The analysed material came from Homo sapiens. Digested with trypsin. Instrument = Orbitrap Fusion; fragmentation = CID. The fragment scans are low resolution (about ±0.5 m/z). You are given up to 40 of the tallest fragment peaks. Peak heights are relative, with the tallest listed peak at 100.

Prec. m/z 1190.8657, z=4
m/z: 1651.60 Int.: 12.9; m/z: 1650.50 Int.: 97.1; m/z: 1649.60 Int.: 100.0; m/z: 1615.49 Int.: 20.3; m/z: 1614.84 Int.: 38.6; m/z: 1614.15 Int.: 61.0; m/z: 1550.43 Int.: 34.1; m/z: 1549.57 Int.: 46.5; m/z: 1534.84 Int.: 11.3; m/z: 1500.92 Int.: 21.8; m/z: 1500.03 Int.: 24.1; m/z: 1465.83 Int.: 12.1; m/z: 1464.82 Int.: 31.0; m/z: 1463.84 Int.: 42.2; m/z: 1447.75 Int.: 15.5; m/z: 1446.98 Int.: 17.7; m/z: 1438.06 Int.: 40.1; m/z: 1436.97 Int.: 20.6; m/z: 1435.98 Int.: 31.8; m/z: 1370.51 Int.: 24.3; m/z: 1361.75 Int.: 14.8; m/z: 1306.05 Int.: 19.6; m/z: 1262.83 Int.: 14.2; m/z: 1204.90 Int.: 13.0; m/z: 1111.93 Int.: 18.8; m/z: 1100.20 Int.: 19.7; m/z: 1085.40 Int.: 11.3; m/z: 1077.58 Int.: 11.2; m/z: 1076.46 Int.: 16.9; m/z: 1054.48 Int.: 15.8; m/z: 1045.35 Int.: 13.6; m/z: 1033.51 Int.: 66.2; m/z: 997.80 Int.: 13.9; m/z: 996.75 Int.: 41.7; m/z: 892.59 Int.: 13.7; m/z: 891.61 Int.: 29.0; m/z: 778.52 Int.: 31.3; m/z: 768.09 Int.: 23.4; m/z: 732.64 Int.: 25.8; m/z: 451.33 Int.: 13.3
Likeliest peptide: [+304.2071]-VDTGVILEEGELK[+304.2071]DDGEDSEMQVEAPSDSSVIAQQK[+304.2071] [fairly confident]
Monoisotopic mass: 4759.4055 Da; Error: +5.9 ppm; Matched intensity: 55%; From protein: Cleavage and polyadenylation specificity factor subunit 2 (CPSF2, Q9P2I0); Protein positions: 642-677; Organism: Homo sapiens; Measured neutral mass: 4759.434 Da
Explained peaks: {"y1": 451.33, "y11 2+": 732.64, "y12 2+": 768.09, "y4": 778.52, "y5": 891.61, "y5 13C": 892.59, "b13 2+": 996.75, "b14 2+": 1054.48, "b15 2+": 1111.93, "b17 2+ or y28-H2O 3+": 1204.90, "b19 2+": 1306.05, "b20 2+": 1370.51, "b21 2+": 1435.98, "y11": 1463.84, "y11 13C": 1464.82, "b22 2+": 1500.03, "y12": 1534.84, "b23 2+": 1549.57, "b24 2+": 1614.15, "b25 2+": 1649.60}